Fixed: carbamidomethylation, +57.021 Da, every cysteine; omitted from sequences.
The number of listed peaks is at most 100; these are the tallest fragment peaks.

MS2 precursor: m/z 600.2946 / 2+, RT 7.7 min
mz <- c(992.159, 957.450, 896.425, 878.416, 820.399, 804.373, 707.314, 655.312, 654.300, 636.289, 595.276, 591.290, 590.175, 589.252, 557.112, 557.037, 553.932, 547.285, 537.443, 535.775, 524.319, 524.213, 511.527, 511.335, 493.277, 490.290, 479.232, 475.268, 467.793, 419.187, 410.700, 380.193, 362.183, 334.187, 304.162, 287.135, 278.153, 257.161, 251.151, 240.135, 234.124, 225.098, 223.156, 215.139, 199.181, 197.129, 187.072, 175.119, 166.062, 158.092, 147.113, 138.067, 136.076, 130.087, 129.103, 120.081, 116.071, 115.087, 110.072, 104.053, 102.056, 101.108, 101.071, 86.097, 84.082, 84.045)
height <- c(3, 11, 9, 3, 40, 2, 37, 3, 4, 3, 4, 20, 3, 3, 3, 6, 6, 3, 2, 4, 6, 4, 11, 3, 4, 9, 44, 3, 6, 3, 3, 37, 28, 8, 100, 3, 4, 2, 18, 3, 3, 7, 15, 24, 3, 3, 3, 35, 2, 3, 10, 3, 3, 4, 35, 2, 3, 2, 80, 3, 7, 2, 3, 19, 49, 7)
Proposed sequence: EIHLCKDER - 0.99
PTMs: only the fixed ones
Calculated monoisotopic mass: 1198.5765 Da
Precursor error: -1.5 ppm
Intensity explained: 77%
Organism: Mus musculus
Precursor neutral mass: 1198.575 Da
Order taken from the database: none
What each peak is:
304.162,y2
110.072,imm H
84.082,imm K-NH3
479.232,y7++
820.399,y6
707.314,y5
380.193,b3
175.119,y1
362.183,b3-H2O
215.139,a2
591.290,precursor-H2O++
86.097,imm L/I
251.151,internal IH
223.156,internal IH-CO
957.450,y7
896.425,b7
102.056,a1
84.045,imm E-H2O
493.277,b4
535.775,y8++
878.416,b7-H2O
158.092,y1-NH3
287.135,y2-NH3
547.285,y4
419.187,y3
410.700,y6++
475.268,b4-H2O
101.108,imm K

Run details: Organism of origin: Mus musculus. The sample: strain: GAN-KP gastric cancer cells; material: extracellular vesicles from conditioned medium. Peptides were produced with trypsin as the protease. For these measurements the instrument was Q Exactive.